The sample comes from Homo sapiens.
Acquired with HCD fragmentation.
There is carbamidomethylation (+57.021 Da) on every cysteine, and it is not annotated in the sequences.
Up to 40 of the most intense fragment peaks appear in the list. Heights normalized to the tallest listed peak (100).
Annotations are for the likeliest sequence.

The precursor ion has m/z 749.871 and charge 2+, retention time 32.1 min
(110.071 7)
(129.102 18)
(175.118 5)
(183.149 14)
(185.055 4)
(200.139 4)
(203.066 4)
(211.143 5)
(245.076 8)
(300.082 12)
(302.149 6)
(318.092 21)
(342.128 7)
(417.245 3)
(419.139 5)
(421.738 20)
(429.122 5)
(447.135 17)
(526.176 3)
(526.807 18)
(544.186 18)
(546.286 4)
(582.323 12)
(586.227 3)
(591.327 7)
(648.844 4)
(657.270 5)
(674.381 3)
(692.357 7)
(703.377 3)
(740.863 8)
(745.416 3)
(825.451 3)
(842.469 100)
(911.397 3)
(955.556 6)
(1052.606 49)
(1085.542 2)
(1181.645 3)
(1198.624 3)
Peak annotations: 175.12 y1 +R; 417.25 y3 +LE; 546.29 y4 +E; 674.38 y5 +K; 745.42 y6 +A; 842.47 y7 +P; 421.74 y7²⁺; 955.56 y8 +I; 1052.61 y9 +P; 526.81 y9²⁺; 1181.65 y10 +E; 591.33 y10²⁺; 648.84 y11²⁺ +D; 692.36 y12²⁺ +S; 203.07 b2 +DS; 318.09 b3 +D; 447.14 b4 +E; 544.19 b5 +P; 657.27 b6 +I; 825.45 y7-NH3; 582.32 y10-H2O²⁺; 185.06 b2-H2O; 300.08 b3-H2O; 429.12 b4-H2O; 526.18 b5-H2O; 419.14 a4; 740.86 prec-H2O²⁺; 183.15 internal-PI-CO; 200.14 internal-AK; 211.14 internal-PI; 245.08 internal-DE; 342.13 internal-DEP
Possible identities:
1) DSDEPIPAKELER (confidence 0.99)
Mods: none; Chemical formula: C63H103N17O25; Theoretical neutral mass: 1497.7311 Da; Backbone bonds with an ion: 11 of 12; Protein match: Glyoxylate reductase/hydroxypyruvate reductase (GRHPR, Q9UBQ7); Protein's organism: Homo sapiens; Neutral mass: 1497.727 Da